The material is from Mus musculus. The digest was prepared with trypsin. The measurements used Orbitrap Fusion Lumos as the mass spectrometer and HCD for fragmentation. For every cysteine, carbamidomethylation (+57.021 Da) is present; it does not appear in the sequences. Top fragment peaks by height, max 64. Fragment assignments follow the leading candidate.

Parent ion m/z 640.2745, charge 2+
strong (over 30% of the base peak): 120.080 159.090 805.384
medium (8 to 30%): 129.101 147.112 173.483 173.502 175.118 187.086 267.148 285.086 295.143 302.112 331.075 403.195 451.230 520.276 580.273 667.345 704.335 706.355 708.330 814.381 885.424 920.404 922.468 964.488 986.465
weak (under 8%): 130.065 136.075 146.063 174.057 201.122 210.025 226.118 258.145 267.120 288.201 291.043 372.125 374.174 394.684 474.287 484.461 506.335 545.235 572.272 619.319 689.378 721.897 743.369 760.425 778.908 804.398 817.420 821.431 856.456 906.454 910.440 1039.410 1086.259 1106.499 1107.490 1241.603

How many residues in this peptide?
Peptide length = 9 residues.

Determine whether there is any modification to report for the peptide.
Yes, it has acetylation on the N-terminus.

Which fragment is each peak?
{"y1": 175.12, "y3": 451.23, "y4": 580.27, "y5": 708.33, "y6": 805.38, "y6²⁺": 403.20, "y7": 920.40, "y8": 1106.50, "b1": 174.06, "y6-NH3²⁺": 394.68, "y8-NH3²⁺": 545.24, "a1": 146.06, "internal PQ": 226.12, "internal WD": 302.11, "imm. F": 120.08, "imm. W": 159.09}

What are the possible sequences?
(ac)-MWDPQEFER - secure

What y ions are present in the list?
y1, y3, y4, y5, y6, y7 and y8.

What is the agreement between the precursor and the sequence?
The computed m/z is 640.2742; the error is therefore +0.4 ppm.